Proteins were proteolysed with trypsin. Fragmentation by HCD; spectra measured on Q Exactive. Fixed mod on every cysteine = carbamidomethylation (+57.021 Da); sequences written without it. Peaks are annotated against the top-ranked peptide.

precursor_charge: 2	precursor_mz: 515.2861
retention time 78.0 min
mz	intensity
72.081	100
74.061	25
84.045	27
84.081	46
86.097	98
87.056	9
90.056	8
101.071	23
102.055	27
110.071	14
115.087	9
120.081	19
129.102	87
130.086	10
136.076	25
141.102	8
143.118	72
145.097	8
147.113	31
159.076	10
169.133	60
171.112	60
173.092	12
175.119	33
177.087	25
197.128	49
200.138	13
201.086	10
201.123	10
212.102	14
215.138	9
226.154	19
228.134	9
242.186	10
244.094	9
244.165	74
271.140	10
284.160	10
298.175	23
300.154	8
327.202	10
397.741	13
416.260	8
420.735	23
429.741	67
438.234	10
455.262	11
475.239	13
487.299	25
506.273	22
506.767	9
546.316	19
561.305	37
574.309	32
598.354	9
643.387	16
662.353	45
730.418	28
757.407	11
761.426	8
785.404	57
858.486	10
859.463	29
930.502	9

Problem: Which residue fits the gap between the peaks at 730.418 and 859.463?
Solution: The distance between the peaks is 129.045, which fits the residue mass of glutamate (E), 129.043.

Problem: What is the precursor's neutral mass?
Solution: Mass (neutral) 1028.558 Da, computed as (m/z − 1.00728) × 2.

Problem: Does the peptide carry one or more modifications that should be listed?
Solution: None to report.

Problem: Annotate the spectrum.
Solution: y1 +R = 175.12, y4 +AGI = 416.26, y5 +A = 487.30, y7 +GV = 643.39, y8 +S = 730.42, y9 +E = 859.46, y10 +A = 930.50, b2 +VA = 171.11, b3 +E = 300.15, a2 = 143.12, int(GVA) = 228.13, immonium V = 72.08, immonium E-H2O = 84.05, immonium L/I = 86.10, immonium E = 102.06

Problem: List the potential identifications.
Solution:
1. VAESGVAAGIR (confidence 99%)

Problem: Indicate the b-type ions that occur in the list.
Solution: b2 and b3.

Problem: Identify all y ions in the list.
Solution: y1, y4, y5, y7, y8, y9 and y10.

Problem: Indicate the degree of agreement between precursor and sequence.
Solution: Against the calculated m/z of 515.2880, the error is -3.7 ppm.